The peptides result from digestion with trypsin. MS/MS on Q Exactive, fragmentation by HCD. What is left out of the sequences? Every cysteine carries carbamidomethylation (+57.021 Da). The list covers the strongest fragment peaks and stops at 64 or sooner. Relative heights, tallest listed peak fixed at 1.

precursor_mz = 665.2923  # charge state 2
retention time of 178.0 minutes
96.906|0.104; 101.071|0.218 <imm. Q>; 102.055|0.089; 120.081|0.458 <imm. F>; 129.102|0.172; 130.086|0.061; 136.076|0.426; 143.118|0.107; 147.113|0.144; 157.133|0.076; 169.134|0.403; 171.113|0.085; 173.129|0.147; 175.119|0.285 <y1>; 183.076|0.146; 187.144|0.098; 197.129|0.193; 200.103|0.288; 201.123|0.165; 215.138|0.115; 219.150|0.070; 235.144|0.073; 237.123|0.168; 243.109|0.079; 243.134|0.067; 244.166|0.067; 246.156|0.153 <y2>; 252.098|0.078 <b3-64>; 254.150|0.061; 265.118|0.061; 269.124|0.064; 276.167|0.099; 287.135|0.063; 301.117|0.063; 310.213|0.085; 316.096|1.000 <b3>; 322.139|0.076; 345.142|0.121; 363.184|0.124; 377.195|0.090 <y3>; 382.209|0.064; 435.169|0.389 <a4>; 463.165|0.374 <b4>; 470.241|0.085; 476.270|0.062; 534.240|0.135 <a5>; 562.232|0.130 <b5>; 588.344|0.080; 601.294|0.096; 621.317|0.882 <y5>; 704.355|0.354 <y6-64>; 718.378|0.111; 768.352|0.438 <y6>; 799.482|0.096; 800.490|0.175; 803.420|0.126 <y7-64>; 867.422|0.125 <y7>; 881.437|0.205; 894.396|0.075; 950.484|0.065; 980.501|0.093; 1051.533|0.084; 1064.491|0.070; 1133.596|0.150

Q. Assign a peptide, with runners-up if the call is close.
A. (-17.03)-QGM(+15.99)FVM(+15.99)PFMAR - 99%

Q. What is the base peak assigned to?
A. The peak at m/z 316.096 is assigned to b3, which represents the first 3 residues (QGM), charge 1+.

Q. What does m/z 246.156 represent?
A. m/z 246.156 corresponds to y2, i.e. the last 2 residues (AR), charge 1+.

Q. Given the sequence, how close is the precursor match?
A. theoretical_mz=665.2931; error=-1.1 ppm.

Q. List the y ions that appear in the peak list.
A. y1, y2, y3, y5, y6 and y7.